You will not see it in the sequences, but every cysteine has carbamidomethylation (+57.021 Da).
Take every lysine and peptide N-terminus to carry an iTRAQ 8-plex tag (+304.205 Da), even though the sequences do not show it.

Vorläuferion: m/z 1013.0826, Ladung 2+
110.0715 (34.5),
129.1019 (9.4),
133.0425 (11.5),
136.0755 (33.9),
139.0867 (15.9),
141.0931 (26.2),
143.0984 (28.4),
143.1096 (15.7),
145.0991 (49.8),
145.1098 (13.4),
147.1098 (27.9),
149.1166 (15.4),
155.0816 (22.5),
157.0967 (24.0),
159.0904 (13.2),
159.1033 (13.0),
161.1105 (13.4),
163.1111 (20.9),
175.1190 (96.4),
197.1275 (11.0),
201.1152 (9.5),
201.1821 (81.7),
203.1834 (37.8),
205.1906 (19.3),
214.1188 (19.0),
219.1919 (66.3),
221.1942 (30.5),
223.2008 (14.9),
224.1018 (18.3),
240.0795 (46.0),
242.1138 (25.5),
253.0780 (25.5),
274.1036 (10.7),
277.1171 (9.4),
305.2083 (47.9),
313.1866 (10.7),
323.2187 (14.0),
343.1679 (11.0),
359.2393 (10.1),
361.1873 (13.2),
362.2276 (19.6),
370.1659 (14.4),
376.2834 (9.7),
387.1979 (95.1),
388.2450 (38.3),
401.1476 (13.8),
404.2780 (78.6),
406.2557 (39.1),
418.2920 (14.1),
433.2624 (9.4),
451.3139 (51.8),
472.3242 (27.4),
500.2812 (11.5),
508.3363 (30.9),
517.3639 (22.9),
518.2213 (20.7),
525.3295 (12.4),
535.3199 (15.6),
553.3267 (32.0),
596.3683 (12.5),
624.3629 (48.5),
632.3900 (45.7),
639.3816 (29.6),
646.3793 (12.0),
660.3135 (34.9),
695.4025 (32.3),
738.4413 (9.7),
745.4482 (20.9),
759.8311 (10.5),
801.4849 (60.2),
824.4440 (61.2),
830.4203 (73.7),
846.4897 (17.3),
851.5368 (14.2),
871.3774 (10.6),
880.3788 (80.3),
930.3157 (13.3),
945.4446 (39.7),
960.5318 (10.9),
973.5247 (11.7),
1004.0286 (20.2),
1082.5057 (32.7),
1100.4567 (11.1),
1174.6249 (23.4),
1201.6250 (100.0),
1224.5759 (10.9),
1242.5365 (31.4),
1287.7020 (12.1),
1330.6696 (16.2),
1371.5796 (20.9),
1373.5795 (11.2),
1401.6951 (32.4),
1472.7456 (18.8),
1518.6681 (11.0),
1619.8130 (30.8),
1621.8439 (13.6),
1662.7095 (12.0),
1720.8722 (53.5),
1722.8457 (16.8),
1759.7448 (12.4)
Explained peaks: 376.28 [a1] | 404.28 [b1] | 451.31 [y1] | 508.34 [y2] | 517.36 [b2] | 632.39 [b3] | 639.38 [y3] | 738.44 [y4] | 846.49 [b5] | 851.54 [y5] | 960.53 [b6] | 1174.62 [b8] | 1287.70 [b9]
Interpretation: VLDVDNVDLVMGK
Estimated confidence: fairly high, 90%
Runners-up: -
PTMs: only the fixed ones | Elemental formula: C75[13C]14H153N21[15N]2O27S | Monoisotopic mass: 2024.1437 Da | Mass error: +3.4 ppm | Cleavages seen: 10 of 12 | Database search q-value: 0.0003 | Measured neutral mass: 2024.151 Da | Order not fixed by the main ion series: V4-D5, V7-D8

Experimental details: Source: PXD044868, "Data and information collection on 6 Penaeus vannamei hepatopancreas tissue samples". Source organism: Penaeus vannamei. Sample conditions: material: hepatopancreas; treatment: white spot syndrome virus infection; time: 12 h post infection. The digestion used trypsin. Instrument for these spectra: Q Exactive HF.